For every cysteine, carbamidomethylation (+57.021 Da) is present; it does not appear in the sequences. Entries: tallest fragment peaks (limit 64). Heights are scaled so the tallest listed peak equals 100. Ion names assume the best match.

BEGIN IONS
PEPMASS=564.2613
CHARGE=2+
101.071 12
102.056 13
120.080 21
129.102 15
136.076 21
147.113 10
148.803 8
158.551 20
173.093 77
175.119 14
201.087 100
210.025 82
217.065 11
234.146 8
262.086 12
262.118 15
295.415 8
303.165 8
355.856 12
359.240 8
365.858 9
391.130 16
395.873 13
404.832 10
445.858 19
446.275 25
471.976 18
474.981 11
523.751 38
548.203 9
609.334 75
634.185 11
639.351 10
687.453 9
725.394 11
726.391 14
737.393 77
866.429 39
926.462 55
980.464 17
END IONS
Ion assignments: immonium Q (101.071) | immonium E (102.056) | immonium Y (136.076) | y1 (175.119) | b2 (262.086) | y3 (359.240) | b3 (391.130) | y4 (446.275) | y5 (609.334) | y6 (737.393) | y7 (866.429)
Assignment: M[Oxidation]NEQYSALR (0.99)
Modifications: oxidation on M1
Elemental formula: C46H74N14O17S
Monoisotopic mass: 1126.5077 Da
Explained intensity: 32%
Backbone bonds with an ion: 6 of 8
Taxon: Escherichia coli
Residues the ladder does not order: M1-N2, A7-L8

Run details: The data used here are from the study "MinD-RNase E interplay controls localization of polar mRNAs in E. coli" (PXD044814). Derived from Escherichia coli. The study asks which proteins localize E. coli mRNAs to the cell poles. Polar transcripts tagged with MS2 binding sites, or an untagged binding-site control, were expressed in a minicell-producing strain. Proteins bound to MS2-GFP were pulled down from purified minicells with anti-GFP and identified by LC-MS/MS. Recorded for this sample: strain: chi1488 (minicell-producing); material: minicells (cell poles); extract: anti-GFP pull-down of MS2-GFP-bound RNA, on-bead tryptic digest. The enzyme used for digestion was trypsin. The instrument was Q Exactive Plus. The software merged each recognised isotope cluster into one peak at charge 1.